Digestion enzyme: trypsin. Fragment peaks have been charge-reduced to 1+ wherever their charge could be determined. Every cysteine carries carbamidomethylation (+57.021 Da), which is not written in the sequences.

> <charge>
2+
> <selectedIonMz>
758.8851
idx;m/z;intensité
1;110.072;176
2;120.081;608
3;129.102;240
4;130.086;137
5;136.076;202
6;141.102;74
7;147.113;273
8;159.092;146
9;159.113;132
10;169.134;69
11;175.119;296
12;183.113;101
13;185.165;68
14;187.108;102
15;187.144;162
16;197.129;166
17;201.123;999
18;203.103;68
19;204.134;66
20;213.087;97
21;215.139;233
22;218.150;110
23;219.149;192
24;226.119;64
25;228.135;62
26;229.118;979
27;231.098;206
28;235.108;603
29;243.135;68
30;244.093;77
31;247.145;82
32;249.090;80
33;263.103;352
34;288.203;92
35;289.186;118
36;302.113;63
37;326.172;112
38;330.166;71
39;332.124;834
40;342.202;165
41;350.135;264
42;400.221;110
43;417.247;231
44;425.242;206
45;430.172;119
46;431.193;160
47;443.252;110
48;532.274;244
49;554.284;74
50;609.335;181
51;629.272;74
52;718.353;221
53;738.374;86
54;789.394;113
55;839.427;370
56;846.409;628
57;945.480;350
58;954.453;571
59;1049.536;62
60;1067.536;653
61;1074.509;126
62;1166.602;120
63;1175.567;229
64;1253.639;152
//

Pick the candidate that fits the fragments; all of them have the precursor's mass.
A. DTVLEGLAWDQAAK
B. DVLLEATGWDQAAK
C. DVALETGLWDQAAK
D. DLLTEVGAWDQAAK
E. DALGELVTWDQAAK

The answer is D.

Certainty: 0.99
Explained peaks: y1 (147.113), y2 (218.150), y3 (289.186), y4 (417.247), y5 (532.274), y6 (718.353), y7 (789.394), y8 (846.409), y9 (945.480), y11 (1175.567), b2 (229.118), b3 (342.202), b4 (443.252), y1-18 (129.102), y1-17 (130.086), y4-17 (400.221), b4-18 (425.242), b5-18 (554.284), a2 (201.123), internal VGA (228.135), internal TEV (330.166), internal WDQ (430.172), imm(W) (159.092)